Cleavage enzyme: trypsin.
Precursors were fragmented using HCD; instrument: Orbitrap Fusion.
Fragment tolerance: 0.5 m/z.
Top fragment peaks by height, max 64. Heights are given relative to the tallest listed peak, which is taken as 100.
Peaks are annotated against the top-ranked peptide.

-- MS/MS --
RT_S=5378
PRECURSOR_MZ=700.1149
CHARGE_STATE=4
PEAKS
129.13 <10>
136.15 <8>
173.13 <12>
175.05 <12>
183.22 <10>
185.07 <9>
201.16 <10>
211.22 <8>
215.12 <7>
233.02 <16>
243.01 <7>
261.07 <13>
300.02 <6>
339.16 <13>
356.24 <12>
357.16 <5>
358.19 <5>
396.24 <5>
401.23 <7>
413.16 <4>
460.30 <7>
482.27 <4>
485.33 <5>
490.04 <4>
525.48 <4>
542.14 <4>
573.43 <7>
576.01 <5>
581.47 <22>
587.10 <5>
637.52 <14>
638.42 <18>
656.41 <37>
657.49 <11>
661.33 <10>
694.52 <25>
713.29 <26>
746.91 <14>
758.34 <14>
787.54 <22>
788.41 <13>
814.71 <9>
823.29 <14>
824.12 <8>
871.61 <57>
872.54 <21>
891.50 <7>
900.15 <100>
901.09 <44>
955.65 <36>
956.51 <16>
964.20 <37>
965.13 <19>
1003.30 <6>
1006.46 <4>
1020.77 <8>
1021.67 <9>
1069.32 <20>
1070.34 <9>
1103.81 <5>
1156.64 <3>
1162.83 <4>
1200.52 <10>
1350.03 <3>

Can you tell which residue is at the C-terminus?
It is arginine (R).

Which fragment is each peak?
175.05 y1 | 233.02 a2 | 243.01 b2-18 | 261.07 b2 | 356.24 b3-18 | 413.16 b4-18 | 460.30 y3 | 525.48 y13^3 | 542.14 b5-18 | 573.43 y9^2 | 581.47 y15^3 | 656.41 b13^2 | 661.33 b6 | 694.52 y11^2 | 713.29 y19^3 | 746.91 y20^3 | 758.34 b7 | 787.54 y13^2 | 823.29 y14^2 | 871.61 y15^2 | 900.15 y16^2 | 964.20 y17^2 | 1020.77 y18^2 | 1069.32 y19^2

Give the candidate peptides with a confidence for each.
- EMLGETPLQGPASVLELLSEKDRER, 99%

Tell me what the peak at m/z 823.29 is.
m/z 823.29 represents y14^2, namely the last 14 residues (ASVLELLSEKDRER), charge 2+.

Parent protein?
G-patch domain-containing protein (gpatch1.L, A0A974D322), residues 424 to 448.

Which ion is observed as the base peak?
The signal at m/z 900.15 is annotated y16^2: the last 16 residues (GPASVLELLSEKDRER), charge 2+.

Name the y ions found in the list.
y1, y3, y9, y11, y13, y14, y15, y16, y17, y18, y19 and y20.